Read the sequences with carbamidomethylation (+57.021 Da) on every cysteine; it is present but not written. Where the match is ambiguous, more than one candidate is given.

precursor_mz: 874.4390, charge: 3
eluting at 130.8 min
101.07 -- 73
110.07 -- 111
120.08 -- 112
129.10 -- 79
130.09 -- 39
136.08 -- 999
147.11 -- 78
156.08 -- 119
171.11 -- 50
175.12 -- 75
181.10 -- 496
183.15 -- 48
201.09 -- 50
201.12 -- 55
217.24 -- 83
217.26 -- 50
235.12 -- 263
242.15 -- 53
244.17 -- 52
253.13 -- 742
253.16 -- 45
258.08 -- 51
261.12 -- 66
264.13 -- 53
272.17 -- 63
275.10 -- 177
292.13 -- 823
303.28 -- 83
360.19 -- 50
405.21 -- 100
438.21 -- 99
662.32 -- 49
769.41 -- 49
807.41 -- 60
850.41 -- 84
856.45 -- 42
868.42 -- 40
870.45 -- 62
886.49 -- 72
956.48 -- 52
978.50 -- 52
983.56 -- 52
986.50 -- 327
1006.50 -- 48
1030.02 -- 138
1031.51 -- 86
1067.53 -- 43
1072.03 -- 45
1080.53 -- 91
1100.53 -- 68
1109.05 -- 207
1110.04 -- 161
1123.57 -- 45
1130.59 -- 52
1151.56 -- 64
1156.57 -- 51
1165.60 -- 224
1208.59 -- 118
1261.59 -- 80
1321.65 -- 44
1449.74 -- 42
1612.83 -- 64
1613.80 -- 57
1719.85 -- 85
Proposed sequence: YQLGTSPYVYQLTTRPVTDGQPH
ID confidence: firm, 99%
Formula: C118H177N31O37; Bond coverage: 14 of 22; Taxon: Homo sapiens; Precursor neutral mass: 2620.295 Da; Specificity: one end was not made by the enzyme; Stretches of unproven order: Y1-Q2, P7-Y8, Q11-L12, P16-D19, G20-Q21
Peak annotations:
- Y immonium, 136.08
- b2, 292.13
- y2, 253.13
- y17++, 986.50
- y2-H2O, 235.12
- y21++, 1165.60
- y20++, 1109.05
- b2-NH3, 275.10
- y18++, 1030.02
- y1, 156.08
- y11, 1208.59
- H immonium, 110.07
- b3, 405.21
- y4, 438.21
- y19++, 1080.53
- y8, 850.41
- Q immonium, 101.07
- y20-NH3++, 1100.53
- int. PY, 261.12
- y14, 1612.83
- int. VT, 201.12
- int. QL, 242.15
- a2, 264.13
- y21-H2O++, 1156.57
- int. PYV, 360.19
- int. LG, 171.11
- y9, 1006.50
- y19-NH3++, 1072.03
- y13, 1449.74
- y15++, 856.45
- parent-H2O+++, 868.42

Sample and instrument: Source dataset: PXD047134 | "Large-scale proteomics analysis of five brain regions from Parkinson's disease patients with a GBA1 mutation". Sample source (organism): Homo sapiens. Sample details: material: brain tissue; clinical group: idiopathic Parkinson's disease. Proteins were digested with trypsin. Acquisition: HCD on Q Exactive HF.